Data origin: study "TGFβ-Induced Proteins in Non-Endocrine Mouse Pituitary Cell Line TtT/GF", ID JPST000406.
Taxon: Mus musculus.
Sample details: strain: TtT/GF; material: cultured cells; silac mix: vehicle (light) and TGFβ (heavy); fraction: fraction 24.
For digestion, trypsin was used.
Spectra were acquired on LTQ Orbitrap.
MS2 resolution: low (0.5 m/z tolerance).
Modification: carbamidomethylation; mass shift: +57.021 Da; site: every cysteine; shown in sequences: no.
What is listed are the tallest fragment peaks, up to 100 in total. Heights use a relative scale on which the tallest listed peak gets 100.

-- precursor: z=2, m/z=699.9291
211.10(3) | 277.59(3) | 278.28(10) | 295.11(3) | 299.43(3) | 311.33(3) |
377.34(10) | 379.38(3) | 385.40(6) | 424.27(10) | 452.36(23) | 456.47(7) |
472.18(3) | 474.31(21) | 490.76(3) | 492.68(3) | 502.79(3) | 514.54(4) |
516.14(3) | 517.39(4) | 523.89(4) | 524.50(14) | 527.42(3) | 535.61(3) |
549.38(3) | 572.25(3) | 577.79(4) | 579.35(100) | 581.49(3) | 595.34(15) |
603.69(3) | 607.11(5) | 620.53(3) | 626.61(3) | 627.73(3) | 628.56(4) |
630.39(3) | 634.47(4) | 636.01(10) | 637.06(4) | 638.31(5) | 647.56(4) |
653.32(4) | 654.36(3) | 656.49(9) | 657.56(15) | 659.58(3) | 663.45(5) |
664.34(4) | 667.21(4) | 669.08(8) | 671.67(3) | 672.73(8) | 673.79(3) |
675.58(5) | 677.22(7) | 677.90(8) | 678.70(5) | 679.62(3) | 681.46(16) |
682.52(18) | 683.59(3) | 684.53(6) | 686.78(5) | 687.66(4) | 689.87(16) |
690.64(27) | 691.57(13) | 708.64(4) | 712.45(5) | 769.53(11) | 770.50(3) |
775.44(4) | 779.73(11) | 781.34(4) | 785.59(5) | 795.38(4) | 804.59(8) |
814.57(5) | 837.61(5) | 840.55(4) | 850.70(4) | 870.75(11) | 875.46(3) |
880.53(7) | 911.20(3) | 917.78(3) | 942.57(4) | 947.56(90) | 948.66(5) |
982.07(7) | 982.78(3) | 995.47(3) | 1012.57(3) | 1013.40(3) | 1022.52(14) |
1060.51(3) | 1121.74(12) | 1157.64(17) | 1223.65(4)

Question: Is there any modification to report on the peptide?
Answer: Yes, it is modified: a heavy SILAC label on R14.

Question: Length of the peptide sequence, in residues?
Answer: The peptide is 14 residues long.

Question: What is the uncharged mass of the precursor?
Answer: 1397.844 Da, which is the difference m/z − 1.00728 multiplied by 2.

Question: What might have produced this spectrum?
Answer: AGLPLPAALAFVPR(+6.02), probability 99%

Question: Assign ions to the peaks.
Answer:
y2 278.28
a4 311.33
y3 377.34
a5 424.27
b5 452.36
y9++ 474.31
y4 524.50
b6 549.38
y11++ 579.35
y5 595.34
b7 620.53
y12++ 636.01
y6 708.64
y7 779.73
b9 804.59
y8 850.70
b10 875.46
y9 947.56
y9 13C 948.66
b11 1022.52
b12 1121.74
y11 1157.64

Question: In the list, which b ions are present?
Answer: b5, b6, b7, b9, b10, b11 and b12.

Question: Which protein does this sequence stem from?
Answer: E3 ubiquitin-protein ligase HECTD3 (Hectd3, Q3U487), residues 32 to 45.

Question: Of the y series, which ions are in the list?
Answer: y2, y3, y4, y5, y6, y7, y8, y9, y11 and y12.